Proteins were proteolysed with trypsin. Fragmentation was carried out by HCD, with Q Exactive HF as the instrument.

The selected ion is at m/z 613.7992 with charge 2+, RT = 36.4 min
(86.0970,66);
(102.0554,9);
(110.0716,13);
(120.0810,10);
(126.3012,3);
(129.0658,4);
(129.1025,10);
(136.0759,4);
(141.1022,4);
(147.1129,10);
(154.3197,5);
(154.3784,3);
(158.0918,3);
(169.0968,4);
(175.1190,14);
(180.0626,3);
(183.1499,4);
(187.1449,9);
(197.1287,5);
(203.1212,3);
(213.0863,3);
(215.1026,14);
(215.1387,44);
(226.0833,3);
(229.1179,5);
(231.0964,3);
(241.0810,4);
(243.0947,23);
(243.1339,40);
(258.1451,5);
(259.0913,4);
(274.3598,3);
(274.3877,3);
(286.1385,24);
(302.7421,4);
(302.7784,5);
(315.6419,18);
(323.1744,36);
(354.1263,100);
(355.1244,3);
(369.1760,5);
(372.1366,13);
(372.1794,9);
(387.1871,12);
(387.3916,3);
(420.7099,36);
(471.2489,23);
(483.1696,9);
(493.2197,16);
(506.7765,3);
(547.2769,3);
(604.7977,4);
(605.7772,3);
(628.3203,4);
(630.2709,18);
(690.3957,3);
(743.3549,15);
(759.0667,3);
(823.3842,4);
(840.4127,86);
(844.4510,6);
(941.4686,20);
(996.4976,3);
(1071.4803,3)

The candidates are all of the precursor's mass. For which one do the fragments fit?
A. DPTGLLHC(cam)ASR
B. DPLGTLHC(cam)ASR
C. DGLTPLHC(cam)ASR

It's C: DGLTPLHC(cam)ASR. b and y ions matched: 7 for A, 7 for B and 11 for C.

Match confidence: 99%
Peak labels: y7+ 840.4127; imm. L/I 86.0970; int(LT) 215.1387; y7++ 420.7099; b3+ 286.1385; y8+ 941.4686; y5+ 630.2709; y5++ 315.6419; y4+ 493.2197; y6+ 743.3549; y1+ 175.1190; imm. H 110.0716; b4+ 387.1871; int(LT-CO) 187.1449; y6++ 372.1794; a3+ 258.1451; b4-H2O+ 369.1760; int(LT-H2O) 197.1287; p-H2O++ 604.7977; y7-NH3+ 823.3842; y1-NH3+ 158.0918; y10-H2O++ 547.2769